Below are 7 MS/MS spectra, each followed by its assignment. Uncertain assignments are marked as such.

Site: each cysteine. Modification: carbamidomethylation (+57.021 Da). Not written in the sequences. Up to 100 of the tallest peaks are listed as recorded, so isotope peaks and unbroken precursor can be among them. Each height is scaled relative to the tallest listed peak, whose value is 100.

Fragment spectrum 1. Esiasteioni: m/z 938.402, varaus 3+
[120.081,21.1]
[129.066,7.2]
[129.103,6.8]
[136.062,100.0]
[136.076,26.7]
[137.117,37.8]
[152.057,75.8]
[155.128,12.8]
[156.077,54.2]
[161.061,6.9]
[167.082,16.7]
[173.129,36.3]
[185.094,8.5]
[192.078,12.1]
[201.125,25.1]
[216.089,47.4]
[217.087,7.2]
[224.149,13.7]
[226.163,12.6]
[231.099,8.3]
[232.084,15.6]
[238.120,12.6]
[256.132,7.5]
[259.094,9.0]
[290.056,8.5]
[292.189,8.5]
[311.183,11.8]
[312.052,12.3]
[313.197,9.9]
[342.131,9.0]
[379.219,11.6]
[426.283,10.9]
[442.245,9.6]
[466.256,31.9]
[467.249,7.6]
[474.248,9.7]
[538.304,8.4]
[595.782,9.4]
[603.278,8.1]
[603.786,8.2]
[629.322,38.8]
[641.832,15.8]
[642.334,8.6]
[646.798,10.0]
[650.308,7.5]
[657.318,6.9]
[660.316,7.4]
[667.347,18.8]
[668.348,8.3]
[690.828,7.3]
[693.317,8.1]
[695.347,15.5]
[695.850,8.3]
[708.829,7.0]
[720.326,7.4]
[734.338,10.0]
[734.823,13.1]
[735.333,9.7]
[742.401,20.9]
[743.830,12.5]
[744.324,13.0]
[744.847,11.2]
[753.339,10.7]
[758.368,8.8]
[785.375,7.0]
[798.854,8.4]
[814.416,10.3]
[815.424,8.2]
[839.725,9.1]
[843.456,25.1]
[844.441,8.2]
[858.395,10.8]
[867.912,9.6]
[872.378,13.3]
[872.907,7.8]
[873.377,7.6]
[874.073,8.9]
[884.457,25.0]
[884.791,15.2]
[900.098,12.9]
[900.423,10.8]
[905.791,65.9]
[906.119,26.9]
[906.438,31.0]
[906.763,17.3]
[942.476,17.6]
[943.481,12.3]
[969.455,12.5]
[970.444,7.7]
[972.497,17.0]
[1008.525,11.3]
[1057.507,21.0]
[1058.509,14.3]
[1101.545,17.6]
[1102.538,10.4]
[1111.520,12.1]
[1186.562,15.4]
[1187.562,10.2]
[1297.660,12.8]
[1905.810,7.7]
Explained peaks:
156.077 → y1
292.189 → y2
379.219 → y3
466.256 → y4
629.322 → y5
742.401 → y6
843.456 → y7
972.497 → y8
1101.545 → y9
201.125 → b2
538.304 → b5
667.347 → b6
814.416 → b7
942.476 → b8
1057.507 → b9
1186.562 → b10
657.318 → y11-H3PO4++
872.378 → b15-H3PO4++
173.129 → a2
311.183 → int. SSK[+8.0142]
474.248 → int. YSSK[+8.0142]
120.081 → immonium F
136.076 → immonium Y
668.348 → b6 13C
815.424 → b7 13C
943.481 → b8 13C
1058.509 → b9 13C
1102.538 → y9 13C
1187.562 → b10 13C
First choice: SLLSHEFQDETDT[+79.9663]EEETLYSSK[+8.0142]H [very likely, 90%]; alternatively SLLSHEFQDET[+79.9663]DTEEETLYSSK[+8.0142]H [long shot, 10%]
Too few site-determining ions to place the modification firmly.
Measured neutral mass: 2812.184 Da

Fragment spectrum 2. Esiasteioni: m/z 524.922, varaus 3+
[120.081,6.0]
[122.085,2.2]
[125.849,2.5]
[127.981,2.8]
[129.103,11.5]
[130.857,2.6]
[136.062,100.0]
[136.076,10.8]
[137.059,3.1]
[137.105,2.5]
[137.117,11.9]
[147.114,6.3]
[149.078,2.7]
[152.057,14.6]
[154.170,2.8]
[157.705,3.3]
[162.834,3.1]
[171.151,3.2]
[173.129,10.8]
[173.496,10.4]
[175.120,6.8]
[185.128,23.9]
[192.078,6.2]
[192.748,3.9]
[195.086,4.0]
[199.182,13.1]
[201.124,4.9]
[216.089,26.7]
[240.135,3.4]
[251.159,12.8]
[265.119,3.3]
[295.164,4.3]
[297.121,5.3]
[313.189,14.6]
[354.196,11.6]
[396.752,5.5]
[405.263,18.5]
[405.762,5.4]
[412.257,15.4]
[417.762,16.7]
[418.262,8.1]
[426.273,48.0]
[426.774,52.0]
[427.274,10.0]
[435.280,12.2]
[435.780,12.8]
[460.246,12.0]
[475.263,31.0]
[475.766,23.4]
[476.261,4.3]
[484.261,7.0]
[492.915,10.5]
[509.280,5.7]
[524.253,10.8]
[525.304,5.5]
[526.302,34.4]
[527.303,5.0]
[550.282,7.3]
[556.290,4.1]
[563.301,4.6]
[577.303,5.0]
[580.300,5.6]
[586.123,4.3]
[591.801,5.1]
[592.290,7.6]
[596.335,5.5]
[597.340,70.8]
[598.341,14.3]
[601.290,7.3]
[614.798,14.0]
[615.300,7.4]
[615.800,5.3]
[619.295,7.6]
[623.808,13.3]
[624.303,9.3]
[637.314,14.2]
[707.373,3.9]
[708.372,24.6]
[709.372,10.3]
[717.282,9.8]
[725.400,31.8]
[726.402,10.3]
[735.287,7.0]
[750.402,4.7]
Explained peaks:
185.128 → y1
313.189 → y2
412.257 → y3
597.340 → y5
725.400 → y6
251.159 → b2
735.287 → b6
509.280 → y4-NH3
708.372 → y6-NH3
550.282 → b5-H3PO4
637.314 → b6-H3PO4
717.282 → b6-H2O
598.341 → y5 13C
709.372 → y6-NH3 13C
726.402 → y6 13C
First choice: NK[+8.0142]S[+79.9663]TESLQANVQR[+10.0083] [toss-up, 60%]; alternatively NK[+8.0142]ST[+79.9663]ESLQANVQR[+10.0083] [long shot, 30%]; alternatively NK[+8.0142]STES[+79.9663]LQANVQR[+10.0083] [long shot, 5%]
Too few site-determining ions to place the modification firmly.
Measured neutral mass: 1571.744 Da

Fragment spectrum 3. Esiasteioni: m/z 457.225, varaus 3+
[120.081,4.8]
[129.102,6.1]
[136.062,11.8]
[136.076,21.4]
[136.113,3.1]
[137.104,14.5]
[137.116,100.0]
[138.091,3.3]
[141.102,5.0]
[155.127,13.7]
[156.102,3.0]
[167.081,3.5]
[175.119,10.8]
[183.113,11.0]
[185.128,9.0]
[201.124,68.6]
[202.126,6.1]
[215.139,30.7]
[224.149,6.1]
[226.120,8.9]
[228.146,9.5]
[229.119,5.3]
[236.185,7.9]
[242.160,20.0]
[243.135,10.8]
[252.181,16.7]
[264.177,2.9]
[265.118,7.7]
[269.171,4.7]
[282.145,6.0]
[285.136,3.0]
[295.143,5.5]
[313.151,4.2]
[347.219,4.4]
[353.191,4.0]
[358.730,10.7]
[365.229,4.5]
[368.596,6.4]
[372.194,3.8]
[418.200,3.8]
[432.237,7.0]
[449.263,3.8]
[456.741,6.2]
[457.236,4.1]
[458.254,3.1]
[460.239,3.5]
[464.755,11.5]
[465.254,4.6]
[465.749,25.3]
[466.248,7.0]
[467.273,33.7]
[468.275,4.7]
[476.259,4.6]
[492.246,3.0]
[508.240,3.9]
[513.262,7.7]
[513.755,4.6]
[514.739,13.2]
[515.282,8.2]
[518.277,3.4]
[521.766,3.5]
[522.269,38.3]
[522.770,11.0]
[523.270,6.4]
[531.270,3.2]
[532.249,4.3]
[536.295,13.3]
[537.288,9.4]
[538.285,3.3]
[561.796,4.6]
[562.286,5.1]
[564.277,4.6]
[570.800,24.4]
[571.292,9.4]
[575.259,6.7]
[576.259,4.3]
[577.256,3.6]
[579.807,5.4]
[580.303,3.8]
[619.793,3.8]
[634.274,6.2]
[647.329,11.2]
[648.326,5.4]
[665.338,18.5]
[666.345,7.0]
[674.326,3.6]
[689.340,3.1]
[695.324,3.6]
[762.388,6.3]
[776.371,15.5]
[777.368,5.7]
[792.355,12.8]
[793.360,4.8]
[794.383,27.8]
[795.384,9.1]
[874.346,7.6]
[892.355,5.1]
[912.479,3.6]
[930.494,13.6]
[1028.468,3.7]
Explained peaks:
155.127 → y1
242.160 → y2
467.273 → y4
634.274 → y5
892.355 → y7
1028.468 → y8
514.739 → y8++
564.277 → y9++
243.135 → b2
137.116 → y1-H2O
224.149 → y2-H2O
353.191 → y3-NH3
449.263 → y4-H2O
536.295 → y5-H3PO4
665.338 → y6-H3PO4
794.383 → y7-H3PO4
874.346 → y7-H2O
930.494 → y8-H3PO4
465.749 → y8-H3PO4++
515.282 → y9-H3PO4++
579.807 → y10-H3PO4++
619.793 → y10-H2O++
215.139 → a2
295.143 → int. PQS-H2O
313.151 → int. PQS
347.219 → int. EVK[+8.0142]-H2O
365.229 → int. EVK[+8.0142]
466.248 → y8-H3PO4++ 13C
468.275 → y4 13C
580.303 → y10-H3PO4++ 13C
666.345 → y6-H3PO4 13C
795.384 → y7-H3PO4 13C
First choice: IEVK[+8.0142]EES[+79.9663]PQSK[+8.0142] [near certain, 99%]
Measured neutral mass: 1368.653 Da

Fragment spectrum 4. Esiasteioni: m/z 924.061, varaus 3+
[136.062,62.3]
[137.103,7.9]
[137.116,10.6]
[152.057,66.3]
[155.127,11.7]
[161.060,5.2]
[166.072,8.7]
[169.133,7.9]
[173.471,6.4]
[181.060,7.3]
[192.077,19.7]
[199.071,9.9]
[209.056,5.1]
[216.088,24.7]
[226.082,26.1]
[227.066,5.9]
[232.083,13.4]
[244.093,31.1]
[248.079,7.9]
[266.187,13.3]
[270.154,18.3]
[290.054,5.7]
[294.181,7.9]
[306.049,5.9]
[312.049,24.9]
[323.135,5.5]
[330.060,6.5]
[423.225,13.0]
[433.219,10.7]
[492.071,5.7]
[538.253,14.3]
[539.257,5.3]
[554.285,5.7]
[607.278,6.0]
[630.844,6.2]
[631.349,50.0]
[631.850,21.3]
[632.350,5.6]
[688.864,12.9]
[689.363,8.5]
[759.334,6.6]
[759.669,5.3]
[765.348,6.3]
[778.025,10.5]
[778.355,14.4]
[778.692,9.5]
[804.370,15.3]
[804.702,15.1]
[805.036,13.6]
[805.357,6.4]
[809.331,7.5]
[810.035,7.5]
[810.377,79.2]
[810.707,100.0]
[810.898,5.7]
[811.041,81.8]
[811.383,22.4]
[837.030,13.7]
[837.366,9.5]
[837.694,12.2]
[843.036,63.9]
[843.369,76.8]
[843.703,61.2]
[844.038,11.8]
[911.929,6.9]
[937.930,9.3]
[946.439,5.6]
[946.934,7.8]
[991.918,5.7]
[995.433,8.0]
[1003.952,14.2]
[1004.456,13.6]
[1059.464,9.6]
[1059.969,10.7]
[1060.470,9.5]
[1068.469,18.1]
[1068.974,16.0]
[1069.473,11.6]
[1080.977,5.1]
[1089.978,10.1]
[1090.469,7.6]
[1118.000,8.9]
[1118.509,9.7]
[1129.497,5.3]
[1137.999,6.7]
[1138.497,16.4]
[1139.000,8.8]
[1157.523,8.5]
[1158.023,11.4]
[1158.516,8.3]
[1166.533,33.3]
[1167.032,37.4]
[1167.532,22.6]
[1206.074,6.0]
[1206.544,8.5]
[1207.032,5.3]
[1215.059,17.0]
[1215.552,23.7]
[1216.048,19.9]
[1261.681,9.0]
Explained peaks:
155.127 → y1
270.154 → y2
433.219 → y3
423.225 → y7++
1261.681 → y10
631.349 → y10++
688.864 → y11++
810.898 → y13++
911.929 → y15++
995.433 → y16++
843.036 → y21+++
244.093 → b2
137.116 → y1-H2O
554.285 → y9-H2O++
946.439 → y16-H3PO4++
1003.952 → y17-H3PO4++
1068.469 → y18-H3PO4++
1118.000 → y19-H3PO4++
1166.533 → y20-H3PO4++
1206.544 → y20-H2O++
1215.059 → y21-H3PO4++
226.082 → b2-H2O
227.066 → b2-NH3
323.135 → b3-H2O
294.181 → int. PPV
538.253 → int. PPVED
539.257 → int. PPVED 13C
631.850 → y10++ 13C
632.350 → y10++ 13C2
689.363 → y11++ 13C
843.369 → y21+++ 13C
843.703 → y21+++ 13C2
844.038 → y21+++ 13C3
946.934 → y16-H3PO4++ 13C
1004.456 → y17-H3PO4++ 13C
1068.974 → y18-H3PO4++ 13C
1069.473 → y18-H3PO4++ 13C2
1118.509 → y19-H3PO4++ 13C
1167.032 → y20-H3PO4++ 13C
1167.532 → y20-H3PO4++ 13C2
1207.032 → y20-H2O++ 13C
1215.552 → y21-H3PO4++ 13C
1216.048 → y21-H3PO4++ 13C2
First choice: ENPPVEDS[+79.9663]SDEDDK[+8.0142]R[+10.0083]NQGNLYDK[+8.0142] [very likely, 90%]; alternatively ENPPVEDSS[+79.9663]DEDDK[+8.0142]R[+10.0083]NQGNLYDK[+8.0142] [long shot, 10%]
Too few site-determining ions to place the modification firmly.
Measured neutral mass: 2769.161 Da

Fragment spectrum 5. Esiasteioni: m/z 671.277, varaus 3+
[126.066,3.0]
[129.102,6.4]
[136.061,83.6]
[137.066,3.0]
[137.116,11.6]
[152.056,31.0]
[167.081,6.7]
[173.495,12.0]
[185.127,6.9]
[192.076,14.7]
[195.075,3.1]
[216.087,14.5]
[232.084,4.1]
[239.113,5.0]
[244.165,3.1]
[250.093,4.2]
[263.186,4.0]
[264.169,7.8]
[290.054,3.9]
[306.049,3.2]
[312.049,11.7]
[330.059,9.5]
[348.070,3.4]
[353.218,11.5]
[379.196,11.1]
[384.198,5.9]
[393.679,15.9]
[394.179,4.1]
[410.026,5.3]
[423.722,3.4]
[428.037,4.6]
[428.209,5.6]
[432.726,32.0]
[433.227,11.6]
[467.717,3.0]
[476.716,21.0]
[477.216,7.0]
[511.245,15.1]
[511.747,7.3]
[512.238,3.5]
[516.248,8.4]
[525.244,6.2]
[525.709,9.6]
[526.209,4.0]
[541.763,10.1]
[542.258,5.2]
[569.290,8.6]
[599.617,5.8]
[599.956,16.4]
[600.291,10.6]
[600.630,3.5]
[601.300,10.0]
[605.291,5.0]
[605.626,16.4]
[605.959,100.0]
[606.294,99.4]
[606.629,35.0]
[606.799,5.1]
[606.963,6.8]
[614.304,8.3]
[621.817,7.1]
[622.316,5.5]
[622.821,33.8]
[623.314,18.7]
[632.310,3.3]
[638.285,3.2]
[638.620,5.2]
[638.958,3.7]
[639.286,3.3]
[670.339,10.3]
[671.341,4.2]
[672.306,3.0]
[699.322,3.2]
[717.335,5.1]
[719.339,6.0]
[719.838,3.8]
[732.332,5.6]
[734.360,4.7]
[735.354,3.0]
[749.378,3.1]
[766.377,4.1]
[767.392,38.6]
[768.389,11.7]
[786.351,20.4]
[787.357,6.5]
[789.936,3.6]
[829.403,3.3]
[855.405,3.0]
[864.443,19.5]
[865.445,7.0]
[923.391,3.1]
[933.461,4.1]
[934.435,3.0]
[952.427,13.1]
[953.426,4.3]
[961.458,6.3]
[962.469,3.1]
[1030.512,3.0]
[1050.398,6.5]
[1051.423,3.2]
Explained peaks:
185.127 → y1
353.218 → y3
569.290 → y5
767.392 → y7
384.198 → y7++
864.443 → y8
432.726 → y8++
264.169 → b2
379.196 → b3
516.248 → b4
717.335 → b7
749.378 → y7-H2O
423.722 → y8-H2O++
933.461 → y9-H3PO4
1030.512 → y10-H3PO4
699.322 → b7-H2O
786.351 → b8-H3PO4
393.679 → b8-H3PO4++
1050.398 → b10-H3PO4
525.709 → b10-H3PO4++
638.620 → precursor-H3PO4+++
512.238 → int. PPTSE
394.179 → b8-H3PO4++ 13C
433.227 → y8++ 13C
526.209 → b10-H3PO4++ 13C
638.958 → precursor-H3PO4+++ 13C
639.286 → precursor-H3PO4+++ 13C2
768.389 → y7 13C
787.357 → b8-H3PO4 13C
865.445 → y8 13C
First choice: R[+10.0083]PDHSGGS[+79.9663]PS[+79.9663]PPTSEPAR[+10.0083] [near certain, 98%]
Measured neutral mass: 2010.809 Da

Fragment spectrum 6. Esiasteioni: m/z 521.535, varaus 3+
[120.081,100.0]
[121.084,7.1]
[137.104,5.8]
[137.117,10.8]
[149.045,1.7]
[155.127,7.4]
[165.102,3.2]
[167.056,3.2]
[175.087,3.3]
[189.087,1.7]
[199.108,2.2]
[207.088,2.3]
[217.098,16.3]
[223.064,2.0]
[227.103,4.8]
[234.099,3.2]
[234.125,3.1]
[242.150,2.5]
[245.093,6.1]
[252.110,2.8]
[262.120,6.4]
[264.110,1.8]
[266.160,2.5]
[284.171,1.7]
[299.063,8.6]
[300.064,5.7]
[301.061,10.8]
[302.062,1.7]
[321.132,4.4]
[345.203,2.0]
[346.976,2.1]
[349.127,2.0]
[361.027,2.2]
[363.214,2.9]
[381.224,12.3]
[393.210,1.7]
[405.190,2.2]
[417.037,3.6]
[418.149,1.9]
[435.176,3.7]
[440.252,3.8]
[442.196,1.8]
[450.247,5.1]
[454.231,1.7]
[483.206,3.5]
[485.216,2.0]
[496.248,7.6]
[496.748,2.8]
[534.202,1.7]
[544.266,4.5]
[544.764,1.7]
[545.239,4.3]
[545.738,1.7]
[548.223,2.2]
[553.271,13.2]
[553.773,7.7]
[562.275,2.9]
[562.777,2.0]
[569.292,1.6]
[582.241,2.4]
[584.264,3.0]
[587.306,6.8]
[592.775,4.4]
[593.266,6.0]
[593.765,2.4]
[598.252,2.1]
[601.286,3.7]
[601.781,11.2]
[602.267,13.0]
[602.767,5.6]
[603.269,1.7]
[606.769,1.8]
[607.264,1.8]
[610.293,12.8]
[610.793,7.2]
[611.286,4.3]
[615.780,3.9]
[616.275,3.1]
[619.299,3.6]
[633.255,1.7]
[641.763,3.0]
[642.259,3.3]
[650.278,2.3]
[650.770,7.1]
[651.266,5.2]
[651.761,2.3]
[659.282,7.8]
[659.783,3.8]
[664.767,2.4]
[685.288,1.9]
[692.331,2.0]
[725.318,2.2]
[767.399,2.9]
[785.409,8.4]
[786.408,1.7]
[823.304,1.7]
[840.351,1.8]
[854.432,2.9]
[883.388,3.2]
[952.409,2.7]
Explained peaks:
155.127 → y1
284.171 → y2
381.224 → y3
548.223 → y4
685.288 → y5
883.388 → y7
442.196 → y7++
262.120 → b2
137.117 → y1-H2O
266.160 → y2-H2O
363.214 → y3-H2O
450.247 → y4-H3PO4
587.306 → y5-H3PO4
785.409 → y7-H3PO4
393.210 → y7-H3PO4++
952.409 → y8-H3PO4
545.239 → y9-H3PO4++
659.282 → y12-H3PO4++
245.093 → b2-NH3
582.241 → b6-H3PO4
234.125 → a2
199.108 → int. PT
227.103 → int. PE
252.110 → int. GGH
120.081 → immonium F
121.084 → immonium F 13C
545.738 → y9-H3PO4++ 13C
659.783 → y12-H3PO4++ 13C
786.408 → y7-H3PO4 13C
First choice: FNGGHS[+79.9663]PTHS[+79.9663]PEK[+8.0142] [near certain, 99%]
Measured neutral mass: 1561.583 Da

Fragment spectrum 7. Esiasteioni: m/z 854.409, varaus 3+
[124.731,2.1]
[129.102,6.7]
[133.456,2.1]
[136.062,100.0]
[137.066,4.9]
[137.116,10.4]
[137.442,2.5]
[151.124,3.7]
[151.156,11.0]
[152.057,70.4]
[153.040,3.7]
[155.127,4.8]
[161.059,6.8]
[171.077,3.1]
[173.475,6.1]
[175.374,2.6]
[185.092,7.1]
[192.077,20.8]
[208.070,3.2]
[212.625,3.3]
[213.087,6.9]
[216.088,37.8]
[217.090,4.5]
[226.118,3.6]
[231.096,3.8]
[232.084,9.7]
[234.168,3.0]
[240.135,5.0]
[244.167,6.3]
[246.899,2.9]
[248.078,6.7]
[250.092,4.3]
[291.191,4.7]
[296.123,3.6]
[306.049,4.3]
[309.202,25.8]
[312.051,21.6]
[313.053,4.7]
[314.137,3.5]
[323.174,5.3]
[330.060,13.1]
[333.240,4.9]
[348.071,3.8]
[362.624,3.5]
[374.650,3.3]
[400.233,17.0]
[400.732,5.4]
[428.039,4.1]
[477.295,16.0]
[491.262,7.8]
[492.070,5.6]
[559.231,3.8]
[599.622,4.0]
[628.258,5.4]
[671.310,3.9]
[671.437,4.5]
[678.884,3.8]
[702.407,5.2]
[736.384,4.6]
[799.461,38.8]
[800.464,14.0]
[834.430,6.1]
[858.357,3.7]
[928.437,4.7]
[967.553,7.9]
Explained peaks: none made
First choice: not identified
Measured neutral mass: 2560.205 Da

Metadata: organism=Homo sapiens. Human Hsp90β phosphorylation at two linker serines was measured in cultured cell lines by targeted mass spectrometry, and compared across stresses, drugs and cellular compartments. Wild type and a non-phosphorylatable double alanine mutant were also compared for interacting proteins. The instrument in this experiment was Orbitrap Fusion.